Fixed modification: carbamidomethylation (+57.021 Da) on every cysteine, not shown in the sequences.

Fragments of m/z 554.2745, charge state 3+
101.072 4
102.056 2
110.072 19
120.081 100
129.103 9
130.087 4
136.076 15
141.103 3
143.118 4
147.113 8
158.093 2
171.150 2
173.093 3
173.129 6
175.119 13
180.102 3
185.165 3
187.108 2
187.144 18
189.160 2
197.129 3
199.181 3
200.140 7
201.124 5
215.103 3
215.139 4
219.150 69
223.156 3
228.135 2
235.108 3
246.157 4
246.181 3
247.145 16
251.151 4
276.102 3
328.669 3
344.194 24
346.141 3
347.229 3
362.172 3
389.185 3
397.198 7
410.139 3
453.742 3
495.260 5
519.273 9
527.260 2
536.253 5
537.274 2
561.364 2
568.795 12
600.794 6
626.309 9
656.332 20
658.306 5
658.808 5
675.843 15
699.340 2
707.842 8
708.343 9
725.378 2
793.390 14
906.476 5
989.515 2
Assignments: 175.119 [y1], 246.157 [y2], 519.273 [y4], 656.332 [y5], 328.669 [y5++], 793.390 [y6], 397.198 [y6++], 906.476 [y7], 453.742 [y7++], 527.260 [y8++], 600.794 [y9++], 658.306 [y10++], 707.842 [y11++], 247.145 [b2], 708.343 [b11++], 158.093 [y1-NH3], 989.515 [y8-CH4SO], 495.260 [y8-CH4SO++], 568.795 [y9-CH4SO++], 626.309 [y10-CH4SO++], 675.843 [y11-CH4SO++], 219.150 [a2], 187.108 [internal VD-CO], 215.103 [internal VD], 223.156 [internal LH-CO], 251.151 [internal LH], 362.172 [internal VDF], 410.139 [internal DFM(ox)], 110.072 [imm(H)], 120.081 [imm(F)], 658.808 [y10++ 13C]
Sequence: FVVDFM(ox)LHHCIAR
Assignment confidence: almost certain
Mods: oxidation on M6; Chemical formula: C75H113N21O18S2; Calculated mass: 1659.8014 Da; Explained intensity: 70%; Backbone bonds with an ion: 10 of 12; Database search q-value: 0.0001; From protein: Bcl-2 homologous antagonist/killer (BAK1, Q16611); Location: 157-169; Neutral mass: 1659.802 Da; Order not fixed by the main ion series: F1-V2, C10-I11

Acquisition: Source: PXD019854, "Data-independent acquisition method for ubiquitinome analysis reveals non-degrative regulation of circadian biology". Organism(s): Homo sapiens. Protease: trypsin. Fragmentation by HCD; spectra measured on Q Exactive.